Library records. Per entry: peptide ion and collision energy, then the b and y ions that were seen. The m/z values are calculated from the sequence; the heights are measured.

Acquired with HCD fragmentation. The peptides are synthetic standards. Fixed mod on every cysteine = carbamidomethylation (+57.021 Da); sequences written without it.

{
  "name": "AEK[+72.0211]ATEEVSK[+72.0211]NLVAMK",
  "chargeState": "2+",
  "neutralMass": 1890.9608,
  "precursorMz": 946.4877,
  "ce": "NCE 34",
  "mass": [147.1128, 201.0870, 278.1533, 349.1904, 401.2031, 448.2588, 472.2402, 675.3858, 746.3898, 930.4415, 962.5339, 1061.6023, 1190.6449, 1331.6326],
  "intensity": [78, 51, 42, 67, 146, 38, 45, 34, 999, 87, 35, 24, 37, 24],
  "ann": ["y1", "b2", "y2", "y3", "b3", "y4", "b4", "y6", "y13++", "b8", "y8", "y9", "y10", "b11"]
}

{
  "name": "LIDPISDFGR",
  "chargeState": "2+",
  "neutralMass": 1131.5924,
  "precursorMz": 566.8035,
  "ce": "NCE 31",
  "mass": [175.1190, 227.1754, 232.1404, 342.2024, 379.2088, 396.2060, 439.2551, 453.7194, 494.2358, 581.2678, 639.3712, 694.3519, 791.4046, 906.4316, 958.4880, 1019.5156],
  "intensity": [165, 268, 34, 192, 276, 286, 53, 26, 85, 453, 10, 123, 999, 566, 6, 46],
  "ann": ["y1", "b2", "y2", "b3", "y3", "y7++", "b4", "y8++", "y4", "y5", "b6", "y6", "y7", "y8", "b9", "y9"]
}

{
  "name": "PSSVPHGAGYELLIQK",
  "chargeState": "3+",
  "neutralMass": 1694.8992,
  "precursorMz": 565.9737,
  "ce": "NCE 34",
  "mass": [138.0893, 147.1128, 185.0921, 272.1241, 275.1714, 303.1557, 331.6665, 367.1850, 371.1925, 388.2554, 395.6957, 468.2453, 501.3395, 541.7487, 598.2908, 614.4236, 614.8379, 663.3643, 743.4662, 790.3842, 799.9305, 963.5510, 1034.5880, 1082.4901, 1091.6095, 1195.5742, 1308.6583, 1325.7212],
  "intensity": [143, 942, 999, 428, 610, 326, 280, 94, 235, 258, 101, 233, 139, 410, 320, 108, 265, 322, 106, 64, 222, 140, 119, 327, 487, 295, 111, 161],
  "ann": ["y2++", "y1", "b2", "b3", "y2", "b6++", "b7++", "b8++", "b4", "y3", "b9++", "b5", "y4", "b11++", "b12++", "y5", "y11++", "y12++", "y6", "b9", "y15++", "y8", "y9", "b11", "y10", "b12", "b13", "y12"]
}

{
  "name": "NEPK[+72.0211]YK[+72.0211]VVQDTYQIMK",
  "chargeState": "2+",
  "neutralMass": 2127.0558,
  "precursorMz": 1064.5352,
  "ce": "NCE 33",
  "mass": [147.1128, 244.0928, 278.1533, 341.1456, 391.2374, 519.2960, 541.2617, 682.3593, 783.4069, 898.4339, 904.4411, 942.9924, 1003.5095, 1026.4924, 1102.5779, 1125.5609, 1224.6293, 1424.7454, 1587.8087, 1884.9775],
  "intensity": [401, 287, 558, 237, 271, 290, 293, 340, 460, 409, 126, 541, 117, 740, 189, 999, 812, 639, 721, 148],
  "ann": ["y1", "b2", "y2", "b3", "y3", "y4", "b4", "y5", "y6", "y7", "b6", "y14++", "b7", "y8", "b8", "y9", "y10", "y11", "y12", "y14"]
}

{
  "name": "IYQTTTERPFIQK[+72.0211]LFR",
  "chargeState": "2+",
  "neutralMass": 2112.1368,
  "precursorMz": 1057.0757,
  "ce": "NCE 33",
  "mass": [175.1190, 277.1547, 322.1874, 405.2133, 506.2609, 638.8799, 753.9250, 763.4461, 993.5000, 1000.5336, 1120.6514, 1478.7638, 1939.0323],
  "intensity": [804, 202, 107, 193, 112, 630, 172, 151, 264, 118, 999, 244, 180],
  "ann": ["y1", "b2", "y2", "b3", "b4", "y9++", "y11++", "y5", "b8", "y15++", "y8", "b12", "b15"]
}

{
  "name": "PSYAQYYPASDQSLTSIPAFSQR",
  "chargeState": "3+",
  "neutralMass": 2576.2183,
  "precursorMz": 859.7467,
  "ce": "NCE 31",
  "mass": [175.1190, 185.0921, 303.1775, 348.1554, 353.1876, 390.2096, 419.1925, 537.2780, 547.2511, 560.3115, 608.3151, 705.3679, 710.3144, 818.4519, 852.9312, 873.3777, 905.4839, 934.4629, 970.4305, 1006.5316, 1041.4677, 1119.6157, 1206.6477, 1243.5266, 1371.5852, 1458.6172],
  "intensity": [312, 56, 10, 131, 70, 52, 135, 22, 317, 17, 54, 999, 158, 91, 40, 365, 298, 24, 18, 399, 35, 27, 57, 5, 31, 10],
  "ann": ["y1", "b2", "y2", "b3", "y6++", "y3", "b4", "y4", "b5", "y10++", "y5", "y6", "b6", "y7", "y16++", "b7", "y8", "y17++", "b8", "y9", "b9", "y10", "y11", "b11", "b12", "b13"]
}

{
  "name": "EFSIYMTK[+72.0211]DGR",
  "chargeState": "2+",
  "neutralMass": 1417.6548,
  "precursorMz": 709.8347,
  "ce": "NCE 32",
  "mass": [175.1190, 232.1404, 277.1183, 324.6692, 347.1674, 364.1503, 471.7211, 477.2344, 547.2834, 622.7788, 640.2977, 645.3134, 648.3311, 779.3716, 942.4349, 1055.5190, 1072.5020, 1142.5510, 1187.5289, 1244.5504],
  "intensity": [187, 323, 195, 13, 193, 169, 9, 22, 162, 5, 11, 1, 347, 515, 999, 130, 2, 298, 9, 2],
  "ann": ["y1", "y2", "b2", "y5++", "y3", "b3", "y7++", "b4", "y4", "b10++", "b5", "y10++", "y5", "y6", "y7", "y8", "b8", "y9", "b9", "b10"]
}

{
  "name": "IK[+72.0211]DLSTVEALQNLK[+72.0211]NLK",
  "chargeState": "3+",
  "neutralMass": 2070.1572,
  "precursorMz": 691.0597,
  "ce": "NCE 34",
  "mass": [147.1128, 260.1969, 314.2074, 374.2398, 401.2451, 415.2369, 429.2344, 465.2744, 479.7582, 515.2768, 521.8164, 542.3184, 557.3350, 574.3559, 629.3505, 687.4399, 730.3981, 801.4828, 829.4666, 879.4858, 929.5414, 958.5092, 1029.5463, 1042.6255, 1113.6626, 1242.7052],
  "intensity": [253, 170, 351, 525, 89, 91, 798, 30, 262, 101, 42, 366, 136, 623, 130, 366, 422, 999, 181, 35, 748, 116, 132, 310, 257, 153],
  "ann": ["y1", "y2", "b2", "y3", "y6++", "b7++", "b3", "y7++", "b8++", "b9++", "y8++", "b4", "y9++", "y4", "b5", "y5", "b6", "y6", "b7", "y15++", "y7", "b8", "b9", "y8", "y9", "y10"]
}

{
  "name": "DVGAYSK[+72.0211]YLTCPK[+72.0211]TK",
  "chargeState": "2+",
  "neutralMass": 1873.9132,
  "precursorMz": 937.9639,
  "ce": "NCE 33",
  "mass": [147.1128, 215.1026, 248.1605, 272.1241, 343.1612, 448.2766, 506.2245, 545.3293, 705.3600, 793.3727, 806.4077],
  "intensity": [517, 161, 68, 623, 283, 76, 66, 999, 145, 62, 40],
  "ann": ["y1", "b2", "y2", "b3", "b4", "y3", "b5", "y4", "y5", "b7", "y6"]
}

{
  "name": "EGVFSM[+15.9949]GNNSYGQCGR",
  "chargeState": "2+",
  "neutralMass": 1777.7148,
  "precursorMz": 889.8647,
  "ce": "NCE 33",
  "mass": [175.1190, 187.0713, 232.1404, 286.1397, 577.2511, 1039.4149, 1112.4537, 1259.4998],
  "intensity": [627, 999, 515, 956, 434, 87, 642, 361],
  "ann": ["y1", "b2", "y2", "b3", "y5", "b10", "y10", "b12"]
}

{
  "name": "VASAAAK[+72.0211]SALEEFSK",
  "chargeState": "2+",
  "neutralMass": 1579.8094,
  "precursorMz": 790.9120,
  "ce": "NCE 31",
  "mass": [147.1128, 171.1128, 234.1448, 258.1448, 329.1819, 336.1898, 381.2133, 400.2191, 471.2562, 510.2558, 639.2985, 752.3825, 823.4196, 829.4414, 910.4517, 1181.6049, 1200.6107, 1252.6420, 1410.7111],
  "intensity": [999, 356, 168, 300, 182, 678, 276, 326, 12, 39, 116, 134, 153, 88, 254, 156, 57, 27, 55],
  "ann": ["y1", "b2", "y2", "b3", "b4", "b7++", "y3", "b5", "b6", "y4", "y5", "y6", "y7", "b9", "y8", "y10", "b12", "y11", "y13"]
}

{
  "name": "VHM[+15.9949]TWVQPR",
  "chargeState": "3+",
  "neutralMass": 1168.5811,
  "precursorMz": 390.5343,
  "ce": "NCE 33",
  "mass": [136.5895, 175.1190, 237.1346, 243.1125, 272.1717, 336.1521, 384.1700, 400.2303, 485.2177, 499.2987, 671.2970],
  "intensity": [30, 999, 393, 11, 669, 34, 163, 585, 174, 588, 58],
  "ann": ["y2++", "y1", "b2", "b4++", "y2", "b5++", "b3", "y3", "b4", "y4", "b5"]
}

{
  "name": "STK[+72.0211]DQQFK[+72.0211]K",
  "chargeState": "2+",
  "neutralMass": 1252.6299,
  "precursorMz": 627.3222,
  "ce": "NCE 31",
  "mass": [147.1128, 189.0870, 347.2289, 389.2031, 494.2973, 504.2300, 533.2824, 554.2695, 583.8062, 622.3559, 750.4145, 760.3472, 865.4414, 907.4156, 1065.5575, 1107.5317],
  "intensity": [999, 335, 911, 87, 489, 147, 134, 47, 119, 310, 166, 32, 719, 13, 335, 70],
  "ann": ["y1", "b2", "y2", "b3", "y3", "b4", "y7++", "b8++", "y8++", "y4", "y5", "b6", "y6", "b7", "y7", "b8"]
}

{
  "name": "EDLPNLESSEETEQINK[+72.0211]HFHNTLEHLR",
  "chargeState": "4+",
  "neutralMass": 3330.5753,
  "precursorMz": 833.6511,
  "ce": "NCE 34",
  "mass": [175.1190, 245.0768, 288.2030, 358.1609, 425.2619, 510.2727, 539.9464, 554.3045, 583.8069, 652.3364, 667.3886, 682.3406, 697.0240, 752.3944, 768.4363, 809.4158, 865.9579, 882.4792, 929.9872, 992.1478, 994.5085, 1019.5381, 1045.0323, 1109.5536, 1166.6066, 1174.0750, 1217.5909, 1261.1069, 1303.6654, 1325.6283, 1382.1703, 1617.8245],
  "intensity": [490, 999, 779, 82, 294, 54, 75, 162, 79, 241, 136, 64, 101, 224, 160, 800, 559, 373, 516, 111, 521, 456, 496, 457, 318, 231, 310, 549, 341, 291, 141, 67],
  "ann": ["y1", "b2", "y2", "b3", "y3", "y8++", "y12+++", "y4", "y9++", "y10++", "y5", "b6", "y16+++", "y11++", "y6", "y12++", "y13++", "y7", "y14++", "y24+++", "y15++", "y8", "y16++", "y17++", "y9", "y18++", "y19++", "y20++", "y10", "y21++", "y22++", "y12"]
}